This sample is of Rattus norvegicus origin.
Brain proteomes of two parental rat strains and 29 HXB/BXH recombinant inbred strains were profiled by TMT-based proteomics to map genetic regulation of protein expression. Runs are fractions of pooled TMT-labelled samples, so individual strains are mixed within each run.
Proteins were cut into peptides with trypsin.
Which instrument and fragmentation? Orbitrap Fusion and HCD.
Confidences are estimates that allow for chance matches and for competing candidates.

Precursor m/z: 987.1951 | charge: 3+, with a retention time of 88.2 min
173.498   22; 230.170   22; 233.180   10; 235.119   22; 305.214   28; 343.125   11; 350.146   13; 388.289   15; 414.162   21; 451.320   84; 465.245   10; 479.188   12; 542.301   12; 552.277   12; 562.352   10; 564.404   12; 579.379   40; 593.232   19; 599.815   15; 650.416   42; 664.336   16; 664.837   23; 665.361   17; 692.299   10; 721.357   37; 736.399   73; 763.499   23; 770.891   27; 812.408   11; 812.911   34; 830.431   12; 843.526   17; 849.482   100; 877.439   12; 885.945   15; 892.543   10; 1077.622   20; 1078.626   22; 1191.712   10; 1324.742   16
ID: (tmtpro)-C(cam)SLALPHDENVTQLGQELAQK(tmtpro)
Posterior probability: 0.99
Elemental formula: C115[13C]14H213N31[15N]4O41S; Explained intensity: 75%; Cleavages seen: 16 of 20; From protein: Zinc finger CCCH-type containing 7B (Zc3h7b, A0ABK0L6W0); Location: 152-172; Taxon: Rattus norvegicus; Neutral mass: 2958.563 Da; Order not fixed by the main ion series: P6-H7, T12-L14, G15-Q16
Annotated peaks:
mz,ion
451.320,y(1)
579.379,y(2)
650.416,y(3)
763.499,y(4)
892.543,y(5)
1077.622,y(7)
465.245,b(1)
552.277,b(2)
665.361,b(3)
736.399,b(4)
849.482,b(5)
542.301,b(7)++
599.815,b(8)++
664.336,b(9)++
721.357,b(10)++
770.891,b(11)++
562.352,y(2)-NH3
812.408,b(12)-H2O++
235.119,internal PH
350.146,internal PHD
479.188,internal PHDE
593.232,internal PHDEN
692.299,internal PHDENV
305.214,whole tag
664.837,b(9)++ isotope
1078.626,y(7) isotope